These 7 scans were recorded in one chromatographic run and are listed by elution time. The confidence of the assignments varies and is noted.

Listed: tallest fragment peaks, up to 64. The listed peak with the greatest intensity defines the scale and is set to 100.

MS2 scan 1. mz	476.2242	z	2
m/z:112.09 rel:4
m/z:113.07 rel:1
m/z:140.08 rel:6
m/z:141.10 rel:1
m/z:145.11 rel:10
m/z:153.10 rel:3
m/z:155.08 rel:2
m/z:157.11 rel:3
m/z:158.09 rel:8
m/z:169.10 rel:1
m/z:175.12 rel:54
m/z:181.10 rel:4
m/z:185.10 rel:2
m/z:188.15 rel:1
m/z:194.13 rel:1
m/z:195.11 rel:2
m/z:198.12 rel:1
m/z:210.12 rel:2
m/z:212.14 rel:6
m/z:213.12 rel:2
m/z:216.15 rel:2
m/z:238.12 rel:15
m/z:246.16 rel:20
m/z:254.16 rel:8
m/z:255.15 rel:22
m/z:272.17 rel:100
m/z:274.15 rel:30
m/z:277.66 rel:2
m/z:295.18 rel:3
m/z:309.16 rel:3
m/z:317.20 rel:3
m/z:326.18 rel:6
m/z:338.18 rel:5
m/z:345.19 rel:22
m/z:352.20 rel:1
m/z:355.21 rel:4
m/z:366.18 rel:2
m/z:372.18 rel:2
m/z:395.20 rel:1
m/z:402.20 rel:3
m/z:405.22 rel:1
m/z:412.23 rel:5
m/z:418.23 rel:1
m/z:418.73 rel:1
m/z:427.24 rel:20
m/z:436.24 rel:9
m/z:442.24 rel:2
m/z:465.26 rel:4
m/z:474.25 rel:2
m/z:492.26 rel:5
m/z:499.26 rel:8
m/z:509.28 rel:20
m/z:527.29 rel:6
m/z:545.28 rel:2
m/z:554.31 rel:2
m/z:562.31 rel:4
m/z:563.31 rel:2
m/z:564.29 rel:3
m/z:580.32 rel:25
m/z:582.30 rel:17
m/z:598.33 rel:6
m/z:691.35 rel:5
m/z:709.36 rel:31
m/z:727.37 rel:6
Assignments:
mz,ion
175.12,y(1)+ +R
272.17,y(2)+ +P
274.15,b(1)+ +(itraq4)-E
345.19,b(2)+ +A
442.24,b(3)+ +P
499.26,b(4)+ +G
157.11,y(1)-H2O+
158.09,y(1)-NH3+
254.16,y(2)-H2O+
255.15,y(2)-NH3+
355.21,y(3)-H3PO4+
412.23,y(4)-H3PO4+
509.28,y(5)-H3PO4+
580.32,y(6)-H3PO4+
582.30,b(5)-H3PO4+
246.16,a(1)+
317.20,a(2)+
427.24,precursor-H3PO4++
141.10,int AP-CO
155.08,int PG
169.10,int AP
112.09,Imm-R-NH3
145.11,tag ion
Suggested sequence: (itraq4)-EAPGT(ph)PR
Match confidence: 99%
Organism: Homo sapiens; Residues whose order the peaks leave open: none

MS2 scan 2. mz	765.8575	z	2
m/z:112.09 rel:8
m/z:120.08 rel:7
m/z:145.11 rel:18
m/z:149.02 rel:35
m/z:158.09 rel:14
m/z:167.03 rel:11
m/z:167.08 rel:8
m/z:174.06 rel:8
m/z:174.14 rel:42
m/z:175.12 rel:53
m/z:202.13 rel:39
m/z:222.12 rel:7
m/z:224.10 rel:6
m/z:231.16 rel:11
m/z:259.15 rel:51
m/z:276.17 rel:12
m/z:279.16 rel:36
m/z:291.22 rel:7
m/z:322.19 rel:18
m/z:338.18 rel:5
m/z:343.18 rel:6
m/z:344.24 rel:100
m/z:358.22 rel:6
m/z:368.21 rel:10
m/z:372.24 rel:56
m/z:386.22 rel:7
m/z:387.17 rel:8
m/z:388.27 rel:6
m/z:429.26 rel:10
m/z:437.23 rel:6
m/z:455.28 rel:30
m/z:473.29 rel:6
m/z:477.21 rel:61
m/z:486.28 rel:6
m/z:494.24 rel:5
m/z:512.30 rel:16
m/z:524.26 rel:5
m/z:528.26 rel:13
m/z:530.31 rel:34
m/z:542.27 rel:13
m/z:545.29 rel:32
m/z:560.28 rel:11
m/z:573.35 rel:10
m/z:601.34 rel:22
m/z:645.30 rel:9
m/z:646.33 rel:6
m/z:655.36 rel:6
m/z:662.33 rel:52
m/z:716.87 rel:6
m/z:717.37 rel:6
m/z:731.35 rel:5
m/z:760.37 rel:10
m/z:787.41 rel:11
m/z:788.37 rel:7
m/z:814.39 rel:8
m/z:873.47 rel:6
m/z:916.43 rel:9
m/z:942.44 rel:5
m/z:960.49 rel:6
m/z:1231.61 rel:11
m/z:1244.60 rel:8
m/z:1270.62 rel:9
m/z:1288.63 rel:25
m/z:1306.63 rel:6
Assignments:
mz,ion
175.12,y(1)+ +R
322.19,y(2)+ +F
202.13,b(1)+ +(itraq4)-G
386.22,b(3)+ +PS
560.28,b(5)+ +SS
787.41,b(7)+ +LN
158.09,y(1)-NH3+
545.29,y(5)-H3PO4+
646.33,y(6)-H3PO4+
760.37,y(7)-H3PO4+
873.47,y(8)-H3PO4+
437.23,y(8)-H3PO4++
960.49,y(9)-H3PO4+
524.26,y(10)-H3PO4++
1231.61,y(12)-H3PO4+
368.21,b(3)-H2O+
542.27,b(5)-H2O+
655.36,b(6)-H2O+
174.14,a(1)+
358.22,a(3)+
716.87,precursor-H3PO4++
112.09,Imm-R-NH3
120.08,Imm-F
145.11,tag ion
717.37,precursor-H3PO4++ isotope
Suggested sequence: (itraq4)-GPSSSLNTPGS(ph)FR
Match confidence: 70%
Other candidates: (itraq4)-GPSSSLNT(ph)PGSFR 30%
Localization is not certain.
Organism: Homo sapiens

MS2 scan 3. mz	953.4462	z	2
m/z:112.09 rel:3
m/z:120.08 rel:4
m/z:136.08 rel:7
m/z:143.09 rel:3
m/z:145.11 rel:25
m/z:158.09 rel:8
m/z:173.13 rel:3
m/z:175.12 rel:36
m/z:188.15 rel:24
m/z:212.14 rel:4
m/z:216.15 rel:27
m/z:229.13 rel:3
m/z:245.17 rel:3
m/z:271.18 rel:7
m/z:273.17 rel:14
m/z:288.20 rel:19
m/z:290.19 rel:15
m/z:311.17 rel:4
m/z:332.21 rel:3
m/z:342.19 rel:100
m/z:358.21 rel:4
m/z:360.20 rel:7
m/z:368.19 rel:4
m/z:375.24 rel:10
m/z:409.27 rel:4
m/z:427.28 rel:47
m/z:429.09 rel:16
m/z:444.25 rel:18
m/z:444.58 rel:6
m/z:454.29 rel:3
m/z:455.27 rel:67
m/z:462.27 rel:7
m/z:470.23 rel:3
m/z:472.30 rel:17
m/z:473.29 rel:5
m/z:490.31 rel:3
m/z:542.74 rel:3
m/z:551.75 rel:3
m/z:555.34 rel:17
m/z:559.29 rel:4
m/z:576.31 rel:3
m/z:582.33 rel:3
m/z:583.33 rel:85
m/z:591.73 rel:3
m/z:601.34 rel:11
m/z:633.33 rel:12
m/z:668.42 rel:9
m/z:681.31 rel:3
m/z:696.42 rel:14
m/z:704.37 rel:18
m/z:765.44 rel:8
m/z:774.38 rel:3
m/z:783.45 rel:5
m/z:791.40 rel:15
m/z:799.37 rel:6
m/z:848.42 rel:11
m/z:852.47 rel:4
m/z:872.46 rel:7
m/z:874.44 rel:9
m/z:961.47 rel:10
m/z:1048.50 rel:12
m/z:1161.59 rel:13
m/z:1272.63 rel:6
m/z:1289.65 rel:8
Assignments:
mz,ion
175.12,y(1)+ +R
288.20,y(2)+ +L
375.24,y(3)+ +S
462.27,y(4)+ +S
576.31,y(5)+ +N
633.33,y(6)+ +G
704.37,y(7)+ +A
791.40,y(8)+ +S
216.15,b(1)+ +(itraq4)-A
273.17,b(2)+ +G
681.31,b(5)+ +S(ph)LQ
158.09,y(1)-NH3+
271.18,y(2)-NH3+
358.21,y(3)-NH3+
444.25,y(4)-H2O+
559.29,y(5)-NH3+
774.38,y(8)-NH3+
874.44,y(9)-CH4SO+
961.47,y(10)-CH4SO+
1048.50,y(11)-CH4SO+
1161.59,y(12)-CH4SO+
1289.65,y(13)-CH4SO+
342.19,b(3)-H3PO4+
455.27,b(4)-H3PO4+
583.33,b(5)-H3PO4+
696.42,b(6)-H3PO4+
783.45,b(7)-H3PO4+
188.15,a(1)+
245.17,a(2)+
112.09,Imm-R-NH3
145.11,tag ion
Suggested sequence: (itraq4)-AGS(ph)LQLSSM(ox)SAGNSSLR
Match confidence: 65%
Other candidates: (itraq4)-AGSLQLS(ph)SM(ox)SAGNSSLR 30%
Localization is not certain.
Organism: Homo sapiens

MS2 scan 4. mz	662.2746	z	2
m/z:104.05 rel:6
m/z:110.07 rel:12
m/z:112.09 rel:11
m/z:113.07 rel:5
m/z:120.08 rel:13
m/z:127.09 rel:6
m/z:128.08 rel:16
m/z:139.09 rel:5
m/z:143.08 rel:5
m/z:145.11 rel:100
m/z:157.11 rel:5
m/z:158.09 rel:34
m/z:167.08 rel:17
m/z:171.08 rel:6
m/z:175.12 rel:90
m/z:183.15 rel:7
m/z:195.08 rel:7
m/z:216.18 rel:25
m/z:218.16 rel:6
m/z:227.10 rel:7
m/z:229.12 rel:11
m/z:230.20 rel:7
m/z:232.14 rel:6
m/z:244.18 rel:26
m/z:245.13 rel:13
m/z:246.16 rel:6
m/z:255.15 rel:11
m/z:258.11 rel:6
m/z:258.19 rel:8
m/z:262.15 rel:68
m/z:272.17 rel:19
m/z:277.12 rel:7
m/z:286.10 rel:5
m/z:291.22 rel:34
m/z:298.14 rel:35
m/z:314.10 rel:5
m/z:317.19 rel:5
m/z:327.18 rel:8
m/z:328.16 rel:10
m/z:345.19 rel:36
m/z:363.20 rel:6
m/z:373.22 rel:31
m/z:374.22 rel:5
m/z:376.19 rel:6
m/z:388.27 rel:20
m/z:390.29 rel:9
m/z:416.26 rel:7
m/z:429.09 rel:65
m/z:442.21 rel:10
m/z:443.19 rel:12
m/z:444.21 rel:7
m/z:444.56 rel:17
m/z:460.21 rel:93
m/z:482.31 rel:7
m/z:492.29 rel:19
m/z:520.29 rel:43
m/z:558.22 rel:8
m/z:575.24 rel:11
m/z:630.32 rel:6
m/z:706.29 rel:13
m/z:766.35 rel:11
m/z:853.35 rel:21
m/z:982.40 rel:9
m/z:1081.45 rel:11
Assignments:
mz,ion
175.12,y(1)+ +R
262.15,y(2)+ +S
244.18,b(1)+ +(itraq4)-V
373.22,b(2)+ +E
520.29,b(3)+ +F
766.35,b(5)+ +MD
157.11,y(1)-H2O+
158.09,y(1)-NH3+
245.13,y(2)-NH3+
345.19,y(3)-H3PO4+
460.21,y(4)-H3PO4+
575.24,y(5)-H3PO4+
706.29,y(6)-H3PO4+
853.35,y(7)-H3PO4+
982.40,y(8)-H3PO4+
216.18,a(1)+
492.29,a(3)+
277.12,int EF
104.05,Imm-M
112.09,Imm-R-NH3
120.08,Imm-F
145.11,tag ion
374.22,b(2)+ isotope
Suggested sequence: (itraq4)-VEFMDDT(ph)SR
Match confidence: 99%
Organism: Homo sapiens; Residues whose order the peaks leave open: M4-D5, D6-T7

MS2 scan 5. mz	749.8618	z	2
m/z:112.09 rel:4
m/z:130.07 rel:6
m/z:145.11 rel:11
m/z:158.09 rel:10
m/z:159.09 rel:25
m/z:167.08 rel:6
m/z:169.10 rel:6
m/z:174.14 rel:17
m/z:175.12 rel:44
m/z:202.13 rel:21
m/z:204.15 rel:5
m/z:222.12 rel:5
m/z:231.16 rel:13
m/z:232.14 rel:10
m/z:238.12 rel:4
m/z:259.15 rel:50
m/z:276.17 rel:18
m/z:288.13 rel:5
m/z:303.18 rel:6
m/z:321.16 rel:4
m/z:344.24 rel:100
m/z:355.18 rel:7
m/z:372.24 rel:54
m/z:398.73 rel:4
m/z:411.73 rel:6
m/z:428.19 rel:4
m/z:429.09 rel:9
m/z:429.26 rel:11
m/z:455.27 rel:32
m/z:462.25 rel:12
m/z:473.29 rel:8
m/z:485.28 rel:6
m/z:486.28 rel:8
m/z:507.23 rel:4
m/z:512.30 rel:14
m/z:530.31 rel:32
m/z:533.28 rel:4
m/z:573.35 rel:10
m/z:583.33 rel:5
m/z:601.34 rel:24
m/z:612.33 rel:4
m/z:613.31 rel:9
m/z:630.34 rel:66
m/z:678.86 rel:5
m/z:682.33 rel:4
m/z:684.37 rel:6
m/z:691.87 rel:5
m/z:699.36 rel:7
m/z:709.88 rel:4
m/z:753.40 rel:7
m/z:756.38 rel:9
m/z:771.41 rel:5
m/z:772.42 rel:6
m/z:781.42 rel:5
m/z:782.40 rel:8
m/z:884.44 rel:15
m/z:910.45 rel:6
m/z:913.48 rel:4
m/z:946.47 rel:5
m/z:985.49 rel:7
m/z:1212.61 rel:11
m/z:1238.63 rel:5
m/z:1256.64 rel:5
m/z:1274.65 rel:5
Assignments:
mz,ion
175.12,y(1)+ +R
276.17,y(2)+ +T
462.25,y(3)+ +W
533.28,y(4)+ +A
630.34,y(5)+ +P
202.13,b(1)+ +(itraq4)-G
259.15,b(2)+ +G
372.24,b(3)+ +L
473.29,b(4)+ +T
530.31,b(5)+ +G
601.34,b(6)+ +A
158.09,y(1)-NH3+
612.33,y(5)-H2O+
613.31,y(5)-NH3+
699.36,y(6)-H3PO4+
455.27,b(4)-H2O+
512.30,b(5)-H2O+
583.33,b(6)-H2O+
684.37,b(7)-H2O+
771.41,b(8)-H3PO4+
174.14,a(1)+
231.16,a(2)+
344.24,a(3)+
573.35,a(6)+
169.10,int PA
288.13,int WT
355.18,int PAW
112.09,Imm-R-NH3
159.09,Imm-W
145.11,tag ion
Suggested sequence: (itraq4)-GGLTGATS(ph)PAWTR
Match confidence: 95%
Organism: Homo sapiens; Residues whose order the peaks leave open: T7-S8

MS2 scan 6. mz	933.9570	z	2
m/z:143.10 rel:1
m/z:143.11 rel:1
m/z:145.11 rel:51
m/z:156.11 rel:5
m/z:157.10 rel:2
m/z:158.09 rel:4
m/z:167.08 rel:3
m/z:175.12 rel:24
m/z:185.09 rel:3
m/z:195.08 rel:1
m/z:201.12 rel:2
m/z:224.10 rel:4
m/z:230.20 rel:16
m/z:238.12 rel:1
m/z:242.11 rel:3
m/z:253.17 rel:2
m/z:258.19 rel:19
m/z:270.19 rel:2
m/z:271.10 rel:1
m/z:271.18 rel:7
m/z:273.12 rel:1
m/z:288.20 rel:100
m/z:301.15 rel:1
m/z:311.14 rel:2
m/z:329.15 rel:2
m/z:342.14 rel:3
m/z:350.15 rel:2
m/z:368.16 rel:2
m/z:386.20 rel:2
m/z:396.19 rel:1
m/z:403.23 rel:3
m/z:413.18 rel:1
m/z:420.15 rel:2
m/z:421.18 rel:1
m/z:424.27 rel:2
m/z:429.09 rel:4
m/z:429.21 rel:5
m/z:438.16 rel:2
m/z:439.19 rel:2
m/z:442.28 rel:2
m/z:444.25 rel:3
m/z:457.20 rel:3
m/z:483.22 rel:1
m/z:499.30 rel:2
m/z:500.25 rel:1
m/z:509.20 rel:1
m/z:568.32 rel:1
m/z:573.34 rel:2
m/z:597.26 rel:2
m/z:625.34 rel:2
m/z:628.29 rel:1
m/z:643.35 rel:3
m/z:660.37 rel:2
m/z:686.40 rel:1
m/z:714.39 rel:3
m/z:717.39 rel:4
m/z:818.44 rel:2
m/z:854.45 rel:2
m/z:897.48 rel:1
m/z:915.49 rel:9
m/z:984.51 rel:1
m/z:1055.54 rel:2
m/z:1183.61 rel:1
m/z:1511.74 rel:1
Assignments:
mz,ion
175.12,y(1)+ +R
288.20,y(2)+ +I
403.23,y(3)+ +D
573.34,y(5)+ +AV
660.37,y(6)+ +S
717.39,y(7)+ +G
818.44,y(8)+ +T
915.49,y(9)+ +P
258.19,b(1)+ +(itraq4)-L
442.28,b(3)+ +PS
499.30,b(4)+ +G
643.35,b(6)+ +SG
714.39,b(7)+ +A
158.09,y(1)-NH3+
270.19,y(2)-H2O+
271.18,y(2)-NH3+
897.48,y(9)-H2O+
984.51,y(10)-H3PO4+
1055.54,y(11)-H3PO4+
1183.61,y(13)-H3PO4+
1511.74,y(17)-H3PO4+
424.27,b(3)-H2O+
568.32,b(5)-H2O+
625.34,b(6)-H2O+
854.45,b(9)-H3PO4+
230.20,a(1)+
686.40,a(7)+
157.10,int PS-CO
167.08,int PS-H2O
185.09,int PS
224.10,int PSG-H2O
242.11,int PSG
273.12,int GSGA
329.15,int PSGS
457.20,int PSGSGA
145.11,tag ion
Suggested sequence: (itraq4)-LPSGSGAAS(ph)PTGSAVDIR
Match confidence: 99%
Organism: Homo sapiens; Residues whose order the peaks leave open: P2-S3, S5-G6, A8-S9, A14-V15

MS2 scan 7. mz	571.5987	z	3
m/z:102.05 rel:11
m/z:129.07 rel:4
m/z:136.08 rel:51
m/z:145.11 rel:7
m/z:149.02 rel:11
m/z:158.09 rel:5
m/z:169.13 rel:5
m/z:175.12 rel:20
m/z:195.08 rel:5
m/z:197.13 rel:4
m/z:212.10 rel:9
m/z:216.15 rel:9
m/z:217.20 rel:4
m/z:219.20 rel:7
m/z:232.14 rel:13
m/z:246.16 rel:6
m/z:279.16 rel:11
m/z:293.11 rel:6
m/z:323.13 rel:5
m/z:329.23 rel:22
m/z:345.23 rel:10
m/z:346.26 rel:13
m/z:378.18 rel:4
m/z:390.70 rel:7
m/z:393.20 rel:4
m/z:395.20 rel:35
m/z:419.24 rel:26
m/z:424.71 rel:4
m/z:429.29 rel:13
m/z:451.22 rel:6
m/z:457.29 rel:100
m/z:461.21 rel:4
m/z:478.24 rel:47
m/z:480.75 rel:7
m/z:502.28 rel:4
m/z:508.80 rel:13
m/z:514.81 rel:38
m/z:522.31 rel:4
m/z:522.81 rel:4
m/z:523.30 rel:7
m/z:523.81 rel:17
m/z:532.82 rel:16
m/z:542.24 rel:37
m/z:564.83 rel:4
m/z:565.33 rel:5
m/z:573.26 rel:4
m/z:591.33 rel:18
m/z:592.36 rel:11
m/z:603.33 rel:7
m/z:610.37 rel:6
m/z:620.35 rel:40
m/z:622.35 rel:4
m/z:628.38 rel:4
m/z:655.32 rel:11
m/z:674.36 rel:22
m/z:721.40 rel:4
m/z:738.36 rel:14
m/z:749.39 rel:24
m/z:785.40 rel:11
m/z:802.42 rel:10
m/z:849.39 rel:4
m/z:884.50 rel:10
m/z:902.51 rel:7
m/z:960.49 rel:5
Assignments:
mz,ion
175.12,y(1)+ +R
232.14,y(2)+ +G
395.20,y(3)+ +Y
542.24,y(4)+ +M(ox)
655.32,y(5)+ +L
216.15,b(1)+ +(itraq4)-A
329.23,b(2)+ +L
457.29,b(3)+ +Q
620.35,b(4)+ +Y
749.39,b(5)+ +E
158.09,y(1)-NH3+
378.18,y(3)-NH3+
478.24,y(4)-CH4SO+
591.33,y(5)-CH4SO+
738.36,y(6)-H3PO4+
603.33,b(4)-NH3+
960.49,b(7)-H3PO4+
429.29,a(3)+
592.36,a(4)+
721.40,a(5)+
293.11,int YE
102.05,Imm-E
136.08,Imm-Y
145.11,tag ion
Suggested sequence: (itraq4)-ALQYEQT(ph)LM(ox)YGR
Match confidence: 99%
Organism: Homo sapiens; Residues whose order the peaks leave open: Q6-T7

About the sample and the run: The origin of the sample is Homo sapiens. Quantitative phosphoproteomics comparing a metastatic clone of the colorectal cancer cell line HCT116 with its non-metastatic parent clone. Sample details: strain: HCT116; material: cells; extract: IMAC phosphopeptide enrichment; itraq mix: metastatic clone (116, 117) and non-metastatic parent clone (114, 115). Enzyme used for proteolysis: trypsin. Instrument used: LTQ Orbitrap Velos.